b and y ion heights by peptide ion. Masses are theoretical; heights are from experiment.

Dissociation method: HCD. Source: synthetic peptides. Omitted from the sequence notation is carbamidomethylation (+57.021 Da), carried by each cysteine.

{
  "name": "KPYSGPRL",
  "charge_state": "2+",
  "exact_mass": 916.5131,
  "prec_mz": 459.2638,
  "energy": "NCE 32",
  "masses": [132.102,226.155,288.203,346.690,385.256,389.218,393.716,395.216,442.277,476.250,529.309,533.272,630.325,692.373,789.425],
  "heights": [1,5,1,1,1,2,4,17,5,1,31,1,1,41,100],
  "ion": ["y1","b2","y2","y6++","y3","b3","b7++","y7++","y4","b4","y5","b5","b6","y6","y7"]
}

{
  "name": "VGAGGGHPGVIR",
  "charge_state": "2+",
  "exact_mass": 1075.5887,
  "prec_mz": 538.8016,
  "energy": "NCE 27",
  "masses": [157.097,175.119,228.134,285.156,288.203,339.706,342.177,368.217,387.271,396.727,399.199,425.238,444.293,460.757,489.267,536.258,541.346,633.310,678.405,690.332,735.426,789.400,792.448,849.469,902.484,920.506,977.528],
  "heights": [12,10,6,3,4,3,2,2,1,10,3,43,5,60,100,51,86,3,10,2,11,5,12,20,7,7,9],
  "ion": ["b2","y1","b3","b4","y2","y6++","b5","y7++","y3","y8++","b6","y9++","y4","y10++","y11++","b7","y5","b8","y6","b9","y7","b10","y8","y9","b11","y10","y11"]
}

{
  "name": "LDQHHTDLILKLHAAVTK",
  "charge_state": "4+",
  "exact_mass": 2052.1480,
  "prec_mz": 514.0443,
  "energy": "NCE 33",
  "masses": [147.113,229.118,248.160,313.685,366.675,370.227,418.266,424.188,434.274,480.730,489.303,490.816,537.272,566.333,603.900,626.362,647.362,739.446,780.467,848.996,867.541,960.453],
  "heights": [100,34,38,27,15,16,11,40,25,19,28,12,17,16,19,54,67,36,27,19,19,31],
  "ion": ["y1","b2","y2","y6++","b6++","y7++","y4","b7++","y8++","b8++","y5","y9++","b9++","y15+++","y11++","y6","y17+++","y7","y14++","y15++","y8","b8"]
}